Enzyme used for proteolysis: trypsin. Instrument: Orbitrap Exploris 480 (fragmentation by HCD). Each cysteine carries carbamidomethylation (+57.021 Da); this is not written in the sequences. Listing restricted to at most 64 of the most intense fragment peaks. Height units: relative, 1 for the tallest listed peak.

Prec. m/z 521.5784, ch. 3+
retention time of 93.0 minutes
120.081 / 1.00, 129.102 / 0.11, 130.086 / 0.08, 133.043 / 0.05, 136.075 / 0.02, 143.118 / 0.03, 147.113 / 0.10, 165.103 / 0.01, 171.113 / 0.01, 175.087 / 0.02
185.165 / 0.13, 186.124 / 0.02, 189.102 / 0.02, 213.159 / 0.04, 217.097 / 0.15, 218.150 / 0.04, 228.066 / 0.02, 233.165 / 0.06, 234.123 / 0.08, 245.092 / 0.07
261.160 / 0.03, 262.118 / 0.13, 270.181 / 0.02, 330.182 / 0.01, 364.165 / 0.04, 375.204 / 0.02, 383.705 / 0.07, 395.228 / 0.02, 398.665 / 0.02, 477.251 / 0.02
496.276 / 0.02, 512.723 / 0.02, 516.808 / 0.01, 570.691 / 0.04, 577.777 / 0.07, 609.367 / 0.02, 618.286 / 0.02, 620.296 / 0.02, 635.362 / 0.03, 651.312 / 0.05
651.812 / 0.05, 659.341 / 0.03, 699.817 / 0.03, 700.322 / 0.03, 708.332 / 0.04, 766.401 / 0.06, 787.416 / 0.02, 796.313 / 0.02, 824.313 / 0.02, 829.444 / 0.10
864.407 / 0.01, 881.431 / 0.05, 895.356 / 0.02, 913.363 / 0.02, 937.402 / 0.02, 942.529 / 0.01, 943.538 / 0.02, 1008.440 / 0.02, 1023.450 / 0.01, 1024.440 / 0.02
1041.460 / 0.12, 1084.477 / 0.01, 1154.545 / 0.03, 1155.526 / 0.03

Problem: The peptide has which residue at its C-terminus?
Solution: Lysine, written K.

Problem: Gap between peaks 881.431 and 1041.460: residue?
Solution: A residue mass of 160.031, that of cysteine (C) with carbamidomethylation, matches the observed gap of 160.029.

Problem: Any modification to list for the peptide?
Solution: No, nothing to report.

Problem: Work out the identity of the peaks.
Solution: 147.113 y1+ +K; 218.150 y2+ +A; 635.362 y5+ +RNF; 766.401 y6+ +M; 383.705 y6++; 881.431 y7+ +D; 1041.460 y8+ +C; 1154.545 y9+ +L; 577.777 y9++; 651.312 y10++ +F; 708.332 y11++ +N; 262.118 b2+ +FN; 1084.477 b8+; 129.102 y1-H2O+; 130.086 y1-NH3+; 864.407 y7-NH3+; 1023.450 y8-H2O+; 1024.440 y8-NH3+; 512.723 y8-NH3++; 245.092 b2-NH3+; 234.123 a2+; 233.165 FL-CO internal; 261.160 FL internal; 375.204 NFL internal; 120.081 F immonium; 133.043 C(cam) immonium; 651.812 y10++ iso1

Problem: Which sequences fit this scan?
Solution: FNFLCDMRNFAK
Conf.: secure

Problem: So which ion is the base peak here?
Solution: You are looking at F immonium at m/z 120.081, which corresponds to the immonium ion of phenylalanine.

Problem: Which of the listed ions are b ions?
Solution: b2 and b8.

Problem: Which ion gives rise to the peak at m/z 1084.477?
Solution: m/z 1084.477 corresponds to b8+, i.e. the first 8 residues (FNFLCDMR), charge 1+.

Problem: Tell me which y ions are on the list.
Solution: y1, y2, y5, y6, y7, y8, y9, y10 and y11.